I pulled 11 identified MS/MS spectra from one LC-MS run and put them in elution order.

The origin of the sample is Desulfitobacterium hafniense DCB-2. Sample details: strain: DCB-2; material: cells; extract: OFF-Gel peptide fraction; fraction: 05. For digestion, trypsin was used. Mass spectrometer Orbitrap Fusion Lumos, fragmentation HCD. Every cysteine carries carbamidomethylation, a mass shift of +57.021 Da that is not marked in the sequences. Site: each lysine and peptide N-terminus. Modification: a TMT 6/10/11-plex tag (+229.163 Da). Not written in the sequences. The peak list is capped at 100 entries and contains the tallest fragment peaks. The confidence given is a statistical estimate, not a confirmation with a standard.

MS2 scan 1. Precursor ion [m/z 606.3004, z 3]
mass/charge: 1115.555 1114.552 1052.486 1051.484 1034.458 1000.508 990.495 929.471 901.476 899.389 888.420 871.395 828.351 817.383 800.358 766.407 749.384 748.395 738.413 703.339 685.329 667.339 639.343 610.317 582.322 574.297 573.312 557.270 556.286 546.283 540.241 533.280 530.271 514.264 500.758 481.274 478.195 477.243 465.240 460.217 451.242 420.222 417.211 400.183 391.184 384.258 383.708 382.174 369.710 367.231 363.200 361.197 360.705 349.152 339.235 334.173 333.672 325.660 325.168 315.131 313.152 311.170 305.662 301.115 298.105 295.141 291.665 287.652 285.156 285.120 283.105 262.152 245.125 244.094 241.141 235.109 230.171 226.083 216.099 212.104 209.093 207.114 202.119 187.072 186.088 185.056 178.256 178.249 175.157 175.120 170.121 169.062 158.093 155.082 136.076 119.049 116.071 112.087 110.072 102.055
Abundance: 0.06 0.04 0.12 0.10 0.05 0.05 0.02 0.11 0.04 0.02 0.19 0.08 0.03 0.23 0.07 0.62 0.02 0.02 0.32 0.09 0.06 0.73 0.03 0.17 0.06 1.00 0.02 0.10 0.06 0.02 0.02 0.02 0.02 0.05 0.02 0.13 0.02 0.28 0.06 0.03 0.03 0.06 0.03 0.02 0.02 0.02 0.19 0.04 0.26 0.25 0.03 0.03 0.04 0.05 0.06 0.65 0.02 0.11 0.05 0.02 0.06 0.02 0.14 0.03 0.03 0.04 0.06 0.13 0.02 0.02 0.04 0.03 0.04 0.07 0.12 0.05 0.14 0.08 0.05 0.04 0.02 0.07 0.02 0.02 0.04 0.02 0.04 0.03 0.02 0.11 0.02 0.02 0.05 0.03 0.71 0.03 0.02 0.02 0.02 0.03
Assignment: HNEGVYANEPGGTSR, confident, 99%
Cleavages seen: 14 of 14
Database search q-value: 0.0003
Protein match: Prepilin-type N-terminal cleavage/methylation domain-containing protein (Dhaf_3551, B8FQA8)
Residues: 82-96
Annotated peaks: 102.055 = imm E, 110.072 = imm H, 112.087 = imm R-NH3, 136.076 = imm Y, 155.082 = internal PG, 158.093 = y1-NH3, 169.062 = internal EG-H2O, 175.120 = y1, 186.088 = internal AN, 187.072 = internal EG, 207.114 = internal YA-CO, 212.104 = internal PGG, 216.099 = internal GGT, 226.083 = internal NE-H2O, 230.171 = whole tag, 235.109 = internal YA, 241.141 = b2++, 244.094 = internal NE, 245.125 = y2-NH3, 262.152 = y2, 283.105 = internal NEG-H2O, 287.652 = y6++, 301.115 = internal NEG, 305.662 = b3++, 313.152 = internal PGGT, 315.131 = internal ANE, 325.168 = b4-H2O++, 325.660 = b4-NH3++, 334.173 = b4++, 339.235 = a1, 349.152 = internal YAN, 363.200 = y3, 367.231 = b1, 383.708 = b5++, 400.183 = internal NEGV, 420.222 = y4, 460.217 = y5-NH3, 465.240 = b6++, 477.243 = y5, 478.195 = internal YANE, 481.274 = b2, 500.758 = b7++, 556.286 = y6-H2O, 557.270 = y6-NH3, 574.297 = y6, 582.322 = a3, 610.317 = b3, 639.343 = a4, 667.339 = b4, 685.329 = y7-H2O, 703.339 = y7, 738.413 = a5, 748.395 = b5-H2O, 749.384 = b5-NH3, 766.407 = b5, 800.358 = y8-NH3, 817.383 = y8, 871.395 = y9-NH3, 888.420 = y9, 901.476 = a6, 929.471 = b6, 1000.508 = b7, 1034.458 = y10-NH3, 1051.484 = y10, 1052.486 = y10 iso1, 1114.552 = b8

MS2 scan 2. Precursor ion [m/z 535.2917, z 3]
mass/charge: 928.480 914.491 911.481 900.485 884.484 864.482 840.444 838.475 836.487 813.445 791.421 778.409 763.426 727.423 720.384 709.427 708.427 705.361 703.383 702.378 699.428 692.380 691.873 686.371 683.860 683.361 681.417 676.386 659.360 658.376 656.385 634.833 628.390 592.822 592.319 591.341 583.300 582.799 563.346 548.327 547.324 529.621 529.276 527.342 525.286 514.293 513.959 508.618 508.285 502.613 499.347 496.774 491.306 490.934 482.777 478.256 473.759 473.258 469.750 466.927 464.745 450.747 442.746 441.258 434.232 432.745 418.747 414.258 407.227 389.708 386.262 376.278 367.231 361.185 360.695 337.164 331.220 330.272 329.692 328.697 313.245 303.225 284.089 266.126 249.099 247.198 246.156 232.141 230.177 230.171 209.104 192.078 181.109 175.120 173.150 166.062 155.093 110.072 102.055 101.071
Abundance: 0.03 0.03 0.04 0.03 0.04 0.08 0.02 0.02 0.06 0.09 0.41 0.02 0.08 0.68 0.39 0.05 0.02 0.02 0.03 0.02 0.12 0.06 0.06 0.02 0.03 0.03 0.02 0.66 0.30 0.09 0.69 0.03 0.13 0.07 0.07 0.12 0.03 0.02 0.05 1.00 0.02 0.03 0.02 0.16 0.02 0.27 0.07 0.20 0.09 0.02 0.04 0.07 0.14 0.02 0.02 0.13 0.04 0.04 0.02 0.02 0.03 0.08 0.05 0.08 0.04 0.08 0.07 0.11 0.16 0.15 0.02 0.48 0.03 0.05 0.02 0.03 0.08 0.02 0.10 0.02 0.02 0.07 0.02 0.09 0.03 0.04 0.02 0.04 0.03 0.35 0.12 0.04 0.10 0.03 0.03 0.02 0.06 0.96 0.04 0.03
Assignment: TM(ox)LEAHQGDK, confident, 99%
Cleavages seen: 9 of 9
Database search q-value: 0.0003
Protein match: pPIWI-RE three-gene island domain-containing protein (Dhaf_0646, B8FVS5)
Residues: 998-1007
Annotated peaks: 101.071 = imm Q, 102.055 = imm E, 110.072 = imm H, 181.109 = internal AH-CO, 209.104 = internal AH, 230.171 = whole tag, 246.156 = y2++, 266.126 = internal HQ, 303.225 = a1, 329.692 = y4-H2O++, 331.220 = b1, 337.164 = internal AHQ, 376.278 = y1, 407.227 = y5++, 414.258 = b2-CH4SO, 434.232 = y6-NH3++, 442.746 = y6++, 464.745 = b6++, 478.256 = b2, 491.306 = y2, 513.959 = precursor-CH4SO+++, 527.342 = b3-CH4SO, 529.621 = precursor-NH3+++, 548.327 = y3, 563.346 = a3, 591.341 = b3, 656.385 = b4-CH4SO, 658.376 = y4-H2O, 659.360 = y4-NH3, 676.386 = y4, 702.378 = b4-H2O, 720.384 = b4, 727.423 = b5-CH4SO, 763.426 = a5, 791.421 = b5, 813.445 = y5, 864.482 = b6-CH4SO, 884.484 = y6, 900.485 = a6, 928.480 = b6

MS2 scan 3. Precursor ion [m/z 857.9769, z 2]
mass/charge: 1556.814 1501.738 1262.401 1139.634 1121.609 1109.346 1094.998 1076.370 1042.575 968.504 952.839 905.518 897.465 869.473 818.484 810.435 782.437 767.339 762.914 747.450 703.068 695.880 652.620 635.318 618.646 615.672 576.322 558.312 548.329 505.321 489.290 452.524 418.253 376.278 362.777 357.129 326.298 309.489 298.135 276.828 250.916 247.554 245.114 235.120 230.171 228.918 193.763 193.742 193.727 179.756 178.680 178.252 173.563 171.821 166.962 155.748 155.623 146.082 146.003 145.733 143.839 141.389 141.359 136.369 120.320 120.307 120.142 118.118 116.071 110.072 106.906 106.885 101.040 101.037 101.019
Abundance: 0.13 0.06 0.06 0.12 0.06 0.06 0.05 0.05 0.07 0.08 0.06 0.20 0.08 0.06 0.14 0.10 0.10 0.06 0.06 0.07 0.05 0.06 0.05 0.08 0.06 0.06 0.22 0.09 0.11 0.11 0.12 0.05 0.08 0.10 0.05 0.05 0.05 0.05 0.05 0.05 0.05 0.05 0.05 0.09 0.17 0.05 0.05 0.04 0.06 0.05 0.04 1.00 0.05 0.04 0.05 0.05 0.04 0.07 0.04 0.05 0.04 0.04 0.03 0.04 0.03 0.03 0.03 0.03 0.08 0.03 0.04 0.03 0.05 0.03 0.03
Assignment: STASPHSALEEK, confident, 99%
Cleavages seen: 9 of 11
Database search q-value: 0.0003
Protein match: Flagellar hook-length control protein (Dhaf_4126, B8FTP3)
Residues: 326-337
Annotated peaks: 110.072 = imm H, 230.171 = whole tag, 376.278 = y1, 418.253 = b2, 489.290 = b3, 505.321 = y2, 548.329 = a4, 558.312 = b4-H2O, 576.322 = b4, 635.318 = internal PHSALE, 747.450 = y4, 782.437 = a6, 810.435 = b6, 818.484 = y5, 869.473 = a7, 897.465 = b7, 905.518 = y6, 968.504 = b8, 1042.575 = y7, 1139.634 = y8

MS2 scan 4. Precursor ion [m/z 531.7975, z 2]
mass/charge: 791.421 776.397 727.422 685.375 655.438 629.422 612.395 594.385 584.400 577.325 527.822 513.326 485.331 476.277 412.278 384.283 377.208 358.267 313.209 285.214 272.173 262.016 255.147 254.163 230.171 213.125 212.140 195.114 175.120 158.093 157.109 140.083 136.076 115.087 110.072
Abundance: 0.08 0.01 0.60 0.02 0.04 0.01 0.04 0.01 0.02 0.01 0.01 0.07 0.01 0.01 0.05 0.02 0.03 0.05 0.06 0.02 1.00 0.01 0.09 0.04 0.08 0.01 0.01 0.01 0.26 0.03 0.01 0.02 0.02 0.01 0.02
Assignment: M(ox)VTVDPR, confident, 99%
Cleavages seen: 5 of 6
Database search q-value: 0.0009
Protein match: Molybdopterin oxidoreductase (Dhaf_3471, B8FQ28)
Residues: 240-246
Annotated peaks: 157.109 = y1-H2O, 158.093 = y1-NH3, 175.120 = y1, 230.171 = whole tag, 254.163 = y2-H2O, 255.147 = y2-NH3, 272.173 = y2, 377.208 = b1, 412.278 = b2-CH4SO, 476.277 = b2, 513.326 = b3-CH4SO, 577.325 = b3, 612.395 = b4-CH4SO, 727.422 = b5-CH4SO, 791.421 = b5

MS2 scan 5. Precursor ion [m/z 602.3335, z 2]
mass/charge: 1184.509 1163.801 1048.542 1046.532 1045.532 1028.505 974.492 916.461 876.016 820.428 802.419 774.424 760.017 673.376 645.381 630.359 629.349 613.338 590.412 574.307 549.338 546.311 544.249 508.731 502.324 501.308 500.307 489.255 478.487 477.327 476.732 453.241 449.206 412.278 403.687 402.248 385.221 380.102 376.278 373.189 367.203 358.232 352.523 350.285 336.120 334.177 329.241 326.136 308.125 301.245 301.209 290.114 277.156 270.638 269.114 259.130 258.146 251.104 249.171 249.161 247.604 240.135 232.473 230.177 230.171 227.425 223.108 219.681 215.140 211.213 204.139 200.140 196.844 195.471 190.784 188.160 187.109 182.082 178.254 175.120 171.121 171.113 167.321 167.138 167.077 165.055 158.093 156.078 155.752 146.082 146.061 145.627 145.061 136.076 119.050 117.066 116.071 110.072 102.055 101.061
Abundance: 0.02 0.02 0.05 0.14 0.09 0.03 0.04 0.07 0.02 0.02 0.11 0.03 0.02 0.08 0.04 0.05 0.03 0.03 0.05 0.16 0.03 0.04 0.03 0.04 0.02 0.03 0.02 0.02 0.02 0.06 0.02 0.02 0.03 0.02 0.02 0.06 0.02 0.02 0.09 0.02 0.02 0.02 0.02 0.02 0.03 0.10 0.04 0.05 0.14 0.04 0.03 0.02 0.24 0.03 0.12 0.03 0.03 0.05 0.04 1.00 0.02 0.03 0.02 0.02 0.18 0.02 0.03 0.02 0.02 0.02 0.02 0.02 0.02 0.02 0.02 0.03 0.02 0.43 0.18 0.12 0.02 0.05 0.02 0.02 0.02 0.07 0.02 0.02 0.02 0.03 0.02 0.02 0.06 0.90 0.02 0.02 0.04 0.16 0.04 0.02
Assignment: GGTEVENLR, fairly confident, 90%
Cleavages seen: 5 of 8
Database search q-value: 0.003
Protein match: Small ribosomal subunit protein uS3 (rpsC, B8G1X2)
Residues: 79-87
Annotated peaks: 102.055 = imm E, 158.093 = y1-NH3, 175.120 = y1, 230.171 = whole tag, 385.221 = y3-NH3, 402.248 = y3, 546.311 = a4, 574.307 = b4, 613.338 = y5-NH3, 630.359 = y5, 645.381 = a5, 673.376 = b5, 774.424 = a6, 802.419 = b6, 916.461 = b7

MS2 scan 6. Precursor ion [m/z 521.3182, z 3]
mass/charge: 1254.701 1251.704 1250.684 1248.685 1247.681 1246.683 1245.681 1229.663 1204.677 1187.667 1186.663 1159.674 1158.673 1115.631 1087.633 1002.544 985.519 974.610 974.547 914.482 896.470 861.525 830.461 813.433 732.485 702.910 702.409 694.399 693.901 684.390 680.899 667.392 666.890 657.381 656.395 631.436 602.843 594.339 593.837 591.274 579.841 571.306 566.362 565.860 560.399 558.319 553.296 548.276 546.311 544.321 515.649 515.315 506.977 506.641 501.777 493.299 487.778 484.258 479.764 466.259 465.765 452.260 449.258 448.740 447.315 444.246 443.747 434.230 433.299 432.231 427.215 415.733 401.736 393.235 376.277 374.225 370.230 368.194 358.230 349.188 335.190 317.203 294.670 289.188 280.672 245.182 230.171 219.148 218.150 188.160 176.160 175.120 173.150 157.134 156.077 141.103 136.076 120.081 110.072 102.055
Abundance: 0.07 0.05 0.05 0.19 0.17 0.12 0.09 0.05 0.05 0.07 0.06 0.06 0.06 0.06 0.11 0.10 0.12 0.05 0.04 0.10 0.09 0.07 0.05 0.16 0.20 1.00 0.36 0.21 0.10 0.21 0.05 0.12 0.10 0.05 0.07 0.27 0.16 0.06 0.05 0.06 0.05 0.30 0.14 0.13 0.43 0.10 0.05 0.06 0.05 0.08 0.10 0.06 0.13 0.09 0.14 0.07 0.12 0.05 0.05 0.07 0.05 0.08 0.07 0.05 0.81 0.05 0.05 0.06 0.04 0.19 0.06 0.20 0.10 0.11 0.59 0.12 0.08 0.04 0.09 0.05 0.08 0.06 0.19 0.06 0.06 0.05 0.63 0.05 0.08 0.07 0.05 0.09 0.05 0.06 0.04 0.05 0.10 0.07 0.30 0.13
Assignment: SDRLETALAK, confident, 99%
Cleavages seen: 9 of 9
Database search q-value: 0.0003
Protein match: Tryptophan synthase alpha chain (trpA, B8FVH7)
Residues: 2-11
Annotated peaks: 102.055 = imm E, 230.171 = whole tag, 294.670 = b3++, 317.203 = b1, 358.230 = y5-NH3++, 376.277 = y1, 415.733 = b5++, 432.231 = b2, 447.315 = y2, 466.259 = b6++, 501.777 = b7++, 515.315 = precursor-H2O+++, 515.649 = precursor-H2O+++ iso1, 558.319 = b8++, 560.399 = y3, 565.860 = y8++, 566.362 = y8++ iso1, 571.306 = b3-NH3, 593.837 = b9++, 594.339 = b9++ iso1, 631.436 = y4, 684.390 = b4-NH3, 732.485 = y5, 813.433 = b5-NH3, 830.461 = b5, 861.525 = y6, 914.482 = b6-NH3, 974.547 = a7, 974.610 = y7, 985.519 = b7-NH3, 1002.544 = b7, 1087.633 = a8, 1115.631 = b8, 1158.673 = a9, 1159.674 = a9 iso1, 1186.663 = b9, 1187.667 = b9 iso1

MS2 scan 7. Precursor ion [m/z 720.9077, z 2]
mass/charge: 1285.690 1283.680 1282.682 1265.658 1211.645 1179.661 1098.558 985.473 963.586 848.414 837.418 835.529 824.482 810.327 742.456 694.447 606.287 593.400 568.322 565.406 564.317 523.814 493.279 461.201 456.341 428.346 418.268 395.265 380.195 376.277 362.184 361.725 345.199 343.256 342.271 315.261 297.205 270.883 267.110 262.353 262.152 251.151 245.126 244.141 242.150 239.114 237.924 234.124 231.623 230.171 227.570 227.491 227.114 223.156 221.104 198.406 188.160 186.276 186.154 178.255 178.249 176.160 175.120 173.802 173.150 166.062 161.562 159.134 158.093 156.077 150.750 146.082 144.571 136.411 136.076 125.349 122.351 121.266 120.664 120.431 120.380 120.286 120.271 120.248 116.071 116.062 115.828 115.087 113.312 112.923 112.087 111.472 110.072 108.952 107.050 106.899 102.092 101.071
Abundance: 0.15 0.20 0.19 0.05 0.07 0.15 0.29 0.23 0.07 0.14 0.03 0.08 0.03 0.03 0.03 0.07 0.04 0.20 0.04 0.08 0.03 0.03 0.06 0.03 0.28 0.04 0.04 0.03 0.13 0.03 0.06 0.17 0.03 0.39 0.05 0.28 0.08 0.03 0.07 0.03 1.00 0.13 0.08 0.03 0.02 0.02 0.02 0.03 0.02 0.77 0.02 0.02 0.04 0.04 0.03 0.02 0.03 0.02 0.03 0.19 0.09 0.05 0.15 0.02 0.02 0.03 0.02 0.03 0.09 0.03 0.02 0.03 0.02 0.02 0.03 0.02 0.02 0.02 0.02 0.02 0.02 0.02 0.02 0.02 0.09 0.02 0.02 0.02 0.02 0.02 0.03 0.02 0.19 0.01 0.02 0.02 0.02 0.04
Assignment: ILHELQTDSR, confident, 99%
Cleavages seen: 7 of 9
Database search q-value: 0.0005
Protein match: Transcriptional regulator, AsnC family (Dhaf_2206, B8FSM9)
Residues: 10-19
Annotated peaks: 101.071 = imm Q, 110.072 = imm H, 112.087 = imm R-NH3, 158.093 = y1-NH3, 175.120 = y1, 223.156 = internal LH-CO, 230.171 = whole tag, 239.114 = internal HE-CO, 242.150 = internal LQ, 244.141 = y2-H2O, 245.126 = y2-NH3, 251.151 = internal LH, 262.152 = y2, 267.110 = internal HE, 315.261 = a1, 343.256 = b1, 362.184 = internal LHE-H2O, 380.195 = internal LHE, 418.268 = b5++, 428.346 = a2, 456.341 = b2, 461.201 = y4-NH3, 493.279 = internal LHEL, 523.814 = b7-H2O++, 565.406 = a3, 593.400 = b3, 606.287 = y5, 835.529 = b5, 848.414 = y7, 963.586 = b6, 985.473 = y8, 1098.558 = y9, 1179.661 = b8

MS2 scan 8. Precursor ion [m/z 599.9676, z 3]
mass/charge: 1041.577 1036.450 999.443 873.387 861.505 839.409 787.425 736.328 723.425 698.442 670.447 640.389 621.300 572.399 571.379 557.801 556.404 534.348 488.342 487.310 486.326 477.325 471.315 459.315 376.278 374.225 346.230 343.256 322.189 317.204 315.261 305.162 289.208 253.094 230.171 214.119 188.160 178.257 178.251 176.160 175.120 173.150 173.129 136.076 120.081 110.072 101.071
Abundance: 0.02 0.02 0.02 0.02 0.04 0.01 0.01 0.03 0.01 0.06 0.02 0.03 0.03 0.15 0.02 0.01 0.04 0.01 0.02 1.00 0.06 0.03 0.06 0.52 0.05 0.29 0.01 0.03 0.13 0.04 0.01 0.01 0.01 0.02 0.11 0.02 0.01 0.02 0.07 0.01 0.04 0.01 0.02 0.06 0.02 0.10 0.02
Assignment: LQQVYHDM(ox)TDFR, confident, 99%
Cleavages seen: 6 of 11
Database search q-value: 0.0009
Protein match: Radical SAM domain protein (Dhaf_0021, B8FXY5)
Residues: 129-140
Annotated peaks: 101.071 = imm Q, 110.072 = imm H, 120.081 = imm F, 136.076 = imm Y, 175.120 = y1, 230.171 = whole tag, 305.162 = y2-NH3, 315.261 = a1, 322.189 = y2, 343.256 = b1, 471.315 = b2, 571.379 = a3, 621.300 = y5-CH4SO, 670.447 = a4, 698.442 = b4, 736.328 = y6-CH4SO, 861.505 = b5, 873.387 = y7-CH4SO, 1036.450 = y8-CH4SO

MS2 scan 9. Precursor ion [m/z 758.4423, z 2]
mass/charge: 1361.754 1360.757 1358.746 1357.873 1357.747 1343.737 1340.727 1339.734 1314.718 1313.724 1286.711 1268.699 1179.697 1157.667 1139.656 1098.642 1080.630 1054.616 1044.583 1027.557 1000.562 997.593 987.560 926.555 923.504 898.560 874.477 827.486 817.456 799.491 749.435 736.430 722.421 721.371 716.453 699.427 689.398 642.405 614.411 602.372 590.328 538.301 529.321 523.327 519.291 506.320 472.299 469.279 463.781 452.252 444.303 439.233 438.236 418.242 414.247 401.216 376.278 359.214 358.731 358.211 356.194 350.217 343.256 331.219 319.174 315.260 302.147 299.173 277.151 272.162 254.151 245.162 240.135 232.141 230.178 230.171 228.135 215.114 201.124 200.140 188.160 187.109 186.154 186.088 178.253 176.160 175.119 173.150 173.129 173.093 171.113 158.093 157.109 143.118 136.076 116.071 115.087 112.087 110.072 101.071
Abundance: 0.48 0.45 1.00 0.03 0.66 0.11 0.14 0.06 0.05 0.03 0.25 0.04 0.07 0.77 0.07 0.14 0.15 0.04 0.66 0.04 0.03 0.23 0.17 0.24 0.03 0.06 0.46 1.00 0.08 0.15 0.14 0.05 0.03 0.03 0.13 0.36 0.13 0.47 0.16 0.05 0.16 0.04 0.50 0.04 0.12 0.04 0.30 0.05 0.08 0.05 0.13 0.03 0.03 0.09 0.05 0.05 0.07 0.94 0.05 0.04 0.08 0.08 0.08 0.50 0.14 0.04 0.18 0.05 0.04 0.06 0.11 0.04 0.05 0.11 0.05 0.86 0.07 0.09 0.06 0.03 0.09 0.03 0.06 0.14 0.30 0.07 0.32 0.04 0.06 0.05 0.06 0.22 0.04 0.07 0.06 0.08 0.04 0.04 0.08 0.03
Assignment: ELGLGQVATVSGR, confident, 99%
Cleavages seen: 12 of 12
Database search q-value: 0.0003
Protein match: 2,3-bisphosphoglycerate-independent phosphoglycerate mutase (gpmI, B8FXW0)
Residues: 171-183
Annotated peaks: 101.071 = imm Q, 112.087 = imm R-NH3, 143.118 = internal LG-CO, 157.109 = y1-H2O, 158.093 = y1-NH3, 171.113 = internal LG, 173.093 = internal AT, 173.129 = internal TV-CO, 175.119 = y1, 186.088 = internal GQ, 187.109 = internal VS, 200.140 = internal QV-CO, 201.124 = internal TV, 215.114 = y2-NH3, 228.135 = internal QV, 230.171 = whole tag, 232.141 = y2, 254.151 = internal VAT-H2O, 272.162 = internal VAT, 299.173 = internal LGQ, 302.147 = y3-NH3, 319.174 = y3, 331.219 = a1, 356.194 = internal GLGQ, 359.214 = b1, 401.216 = y4-NH3, 418.242 = y4, 444.303 = a2, 472.299 = b2, 519.291 = y5, 529.321 = b3, 590.328 = y6, 614.411 = a4, 642.405 = b4, 689.398 = y7, 699.427 = b5, 749.435 = precursor-H2O++, 799.491 = a6, 817.456 = y8, 827.486 = b6, 874.477 = y9, 898.560 = a7, 926.555 = b7, 987.560 = y10, 997.593 = b8, 1027.557 = y11-NH3, 1044.583 = y11, 1080.630 = b9-H2O, 1098.642 = b9, 1139.656 = y12-H2O, 1157.667 = y12, 1179.697 = b10-H2O

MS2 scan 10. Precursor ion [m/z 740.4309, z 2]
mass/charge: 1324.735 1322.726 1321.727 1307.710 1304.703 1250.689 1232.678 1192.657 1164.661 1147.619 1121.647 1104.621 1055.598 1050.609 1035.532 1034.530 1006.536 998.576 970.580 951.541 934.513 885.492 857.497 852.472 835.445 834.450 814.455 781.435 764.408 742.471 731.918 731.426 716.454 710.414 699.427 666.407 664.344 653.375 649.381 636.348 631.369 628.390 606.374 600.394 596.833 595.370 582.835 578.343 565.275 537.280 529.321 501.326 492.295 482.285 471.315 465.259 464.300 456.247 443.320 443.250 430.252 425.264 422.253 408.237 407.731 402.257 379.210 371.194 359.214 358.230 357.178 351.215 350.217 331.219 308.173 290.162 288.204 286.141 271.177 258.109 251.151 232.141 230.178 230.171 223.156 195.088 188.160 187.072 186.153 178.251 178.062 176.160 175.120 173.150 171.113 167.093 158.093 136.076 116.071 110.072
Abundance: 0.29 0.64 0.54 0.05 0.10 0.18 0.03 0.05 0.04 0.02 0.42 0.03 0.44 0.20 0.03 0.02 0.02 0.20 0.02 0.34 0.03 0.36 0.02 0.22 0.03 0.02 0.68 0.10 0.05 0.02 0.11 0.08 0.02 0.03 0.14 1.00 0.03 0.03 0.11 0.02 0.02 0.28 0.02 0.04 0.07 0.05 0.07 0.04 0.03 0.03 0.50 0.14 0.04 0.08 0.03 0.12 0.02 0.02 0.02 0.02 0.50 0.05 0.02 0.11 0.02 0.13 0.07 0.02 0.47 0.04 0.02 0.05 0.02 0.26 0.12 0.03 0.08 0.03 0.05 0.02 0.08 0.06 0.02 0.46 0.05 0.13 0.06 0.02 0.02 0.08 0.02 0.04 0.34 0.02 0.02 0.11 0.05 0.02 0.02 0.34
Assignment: EAVVADALGHLR, confident, 99%
Cleavages seen: 11 of 11
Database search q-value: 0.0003
Protein match: Aspartate--tRNA(Asp/Asn) ligase (aspS, B8FQR6)
Residues: 399-410
Annotated peaks: 110.072 = imm H, 158.093 = y1-NH3, 167.093 = internal GH-CO, 171.113 = internal AV, 175.120 = y1, 187.072 = internal AD, 195.088 = internal GH, 223.156 = internal HL-CO, 230.171 = whole tag, 251.151 = internal HL, 258.109 = internal ADA, 271.177 = y2-NH3, 286.141 = internal VAD, 288.204 = y2, 308.173 = internal LGH, 331.219 = a1, 357.178 = internal VADA, 359.214 = b1, 371.194 = internal ADAL, 379.210 = internal ALGH, 402.257 = a2, 408.237 = y3-NH3, 425.264 = y3, 430.252 = b2, 465.259 = y4-NH3, 482.285 = y4, 501.326 = a3, 529.321 = b3, 578.343 = y5-NH3, 595.370 = y5, 596.833 = b10++, 600.394 = a4, 628.390 = b4, 649.381 = y6-NH3, 653.375 = b11++, 666.407 = y6, 699.427 = b5, 731.426 = precursor-H2O++, 731.918 = precursor-NH3++, 764.408 = y7-NH3, 781.435 = y7, 814.455 = b6, 835.445 = y8-NH3, 852.472 = y8, 857.497 = a7, 885.492 = b7, 934.513 = y9-NH3, 951.541 = y9, 970.580 = a8, 998.576 = b8, 1050.609 = y10, 1055.598 = b9, 1104.621 = y11-NH3, 1121.647 = y11, 1164.661 = a10, 1192.657 = b10

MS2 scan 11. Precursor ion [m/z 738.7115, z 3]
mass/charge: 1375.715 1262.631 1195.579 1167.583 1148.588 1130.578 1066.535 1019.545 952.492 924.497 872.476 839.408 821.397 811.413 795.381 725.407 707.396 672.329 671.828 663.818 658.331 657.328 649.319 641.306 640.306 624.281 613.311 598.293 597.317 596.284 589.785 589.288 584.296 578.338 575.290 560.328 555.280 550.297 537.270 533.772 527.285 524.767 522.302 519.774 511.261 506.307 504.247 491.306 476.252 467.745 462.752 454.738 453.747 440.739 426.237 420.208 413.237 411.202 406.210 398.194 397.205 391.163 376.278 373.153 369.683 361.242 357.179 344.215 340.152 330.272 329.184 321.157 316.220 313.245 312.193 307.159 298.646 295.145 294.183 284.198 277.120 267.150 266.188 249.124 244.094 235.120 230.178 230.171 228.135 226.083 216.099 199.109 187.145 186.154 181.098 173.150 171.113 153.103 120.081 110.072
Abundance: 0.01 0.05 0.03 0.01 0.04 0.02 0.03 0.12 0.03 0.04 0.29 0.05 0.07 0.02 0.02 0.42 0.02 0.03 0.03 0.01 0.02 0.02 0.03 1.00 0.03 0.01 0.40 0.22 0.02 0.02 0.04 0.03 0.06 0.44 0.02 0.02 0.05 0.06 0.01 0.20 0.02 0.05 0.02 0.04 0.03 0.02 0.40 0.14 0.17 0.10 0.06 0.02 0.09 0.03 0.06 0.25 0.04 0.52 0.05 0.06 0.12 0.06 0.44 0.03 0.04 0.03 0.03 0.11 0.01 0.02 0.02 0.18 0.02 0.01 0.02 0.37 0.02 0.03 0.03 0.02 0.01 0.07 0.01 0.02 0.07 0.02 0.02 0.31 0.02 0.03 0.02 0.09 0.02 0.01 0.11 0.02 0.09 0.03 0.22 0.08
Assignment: NCHPTINEFFFSDK, confident, 99%
Cleavages seen: 13 of 13
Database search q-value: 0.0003
Protein match: ATP-dependent endonuclease of the OLD family-like protein (Dhaf_4449, B8FVQ2)
Residues: 379-392
Annotated peaks: 110.072 = imm H, 120.081 = imm F, 171.113 = internal PT-CO, 181.098 = internal PT-H2O, 199.109 = internal PT, 216.099 = internal NE-CO, 226.083 = internal NE-H2O, 228.135 = internal IN, 230.171 = whole tag, 235.120 = internal HP, 244.094 = internal NE, 249.124 = internal EF-CO, 267.150 = internal FF-CO, 277.120 = internal EF, 294.183 = internal PTI-H2O, 295.145 = internal FF, 312.193 = internal PTI, 316.220 = a1, 321.157 = b3++, 329.184 = internal TIN, 344.215 = b1, 357.179 = internal INE, 369.683 = b4++, 373.153 = internal NEF-H2O, 376.278 = y1, 391.163 = internal NEF, 411.202 = b5-H2O++, 420.208 = b5++, 426.237 = internal PTIN, 467.745 = b6-H2O++, 476.252 = a2, 491.306 = y2, 504.247 = b2, 524.767 = b7-H2O++, 533.772 = b7++, 555.280 = internal PTINE, 560.328 = y3-H2O, 578.338 = y3, 589.288 = b8-H2O++, 589.785 = b8-NH3++, 598.293 = b8++, 613.311 = a3, 624.281 = b3-NH3, 641.306 = b3, 671.828 = b9++, 672.329 = b9++ iso1, 707.396 = y4-H2O, 725.407 = y4, 811.413 = a5, 821.397 = b5-H2O, 839.408 = b5, 872.476 = y5, 924.497 = a6, 952.492 = b6, 1019.545 = y6, 1066.535 = b7, 1130.578 = y7-H2O, 1148.588 = y7, 1167.583 = a8, 1195.579 = b8, 1262.631 = y8, 1375.715 = y9